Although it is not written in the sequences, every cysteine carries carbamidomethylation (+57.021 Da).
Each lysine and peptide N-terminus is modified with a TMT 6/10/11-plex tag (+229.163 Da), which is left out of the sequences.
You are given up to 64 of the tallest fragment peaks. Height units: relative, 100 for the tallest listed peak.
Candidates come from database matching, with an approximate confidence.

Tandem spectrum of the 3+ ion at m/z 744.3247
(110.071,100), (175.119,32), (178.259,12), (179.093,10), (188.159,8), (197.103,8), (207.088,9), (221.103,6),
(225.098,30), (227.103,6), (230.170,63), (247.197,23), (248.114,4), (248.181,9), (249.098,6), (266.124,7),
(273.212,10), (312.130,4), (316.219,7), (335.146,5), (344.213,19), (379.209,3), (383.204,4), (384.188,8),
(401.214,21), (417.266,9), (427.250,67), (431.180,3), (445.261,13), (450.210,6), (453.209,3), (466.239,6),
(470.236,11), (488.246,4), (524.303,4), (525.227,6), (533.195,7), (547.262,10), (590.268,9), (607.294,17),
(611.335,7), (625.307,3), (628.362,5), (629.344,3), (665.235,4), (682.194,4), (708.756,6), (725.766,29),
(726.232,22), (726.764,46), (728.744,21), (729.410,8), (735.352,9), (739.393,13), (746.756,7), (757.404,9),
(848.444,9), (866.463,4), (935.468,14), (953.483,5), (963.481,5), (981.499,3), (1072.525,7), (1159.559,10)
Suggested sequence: NTPSQHS[Phospho]HSIQHS[Phospho]PER
Estimated probability: 55%
Not ruled out: NT[Phospho]PSQHSHSIQHS[Phospho]PER - 25%; NTPS[Phospho]QHSHSIQHS[Phospho]PER - 10%
Taxon: Homo sapiens
Observed mass: 2229.952 Da
Explained peaks (best match): 175.119 -> y1, 401.214 -> y3, 344.213 -> b1, 445.261 -> b2, 629.344 -> b4, 757.404 -> b5, 383.204 -> y3-H2O, 384.188 -> y3-NH3, 470.236 -> y4-H3PO4, 607.294 -> y5-H3PO4, 735.352 -> y6-H3PO4, 848.444 -> y7-H3PO4, 935.468 -> y8-H3PO4, 1072.525 -> y9-H3PO4, 427.250 -> b2-H2O, 524.303 -> b3-H2O, 611.335 -> b4-H2O, 739.393 -> b5-H2O, 963.481 -> b7-H3PO4, 316.219 -> a1, 417.266 -> a2, 729.410 -> a5, 197.103 -> internal HS-CO, 207.088 -> internal HS-H2O, 225.098 -> internal HS, 227.103 -> internal PE, 266.124 -> internal QH, 379.209 -> internal IQH, 450.210 -> internal PSQH, 466.239 -> internal HSIQ, 110.071 -> immonium H, 230.170 -> intact tag

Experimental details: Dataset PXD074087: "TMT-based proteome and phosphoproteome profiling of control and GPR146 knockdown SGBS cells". organism=Homo sapiens. The sample: strain: SGBS; material: preadipocyte cells; extract: TiO2-enriched phosphopeptides; multiplexed conditions: control and GPR146 knockdown, 3 replicates each. Digestion protease: trypsin. Precursors were fragmented using HCD; instrument: Orbitrap Fusion Lumos.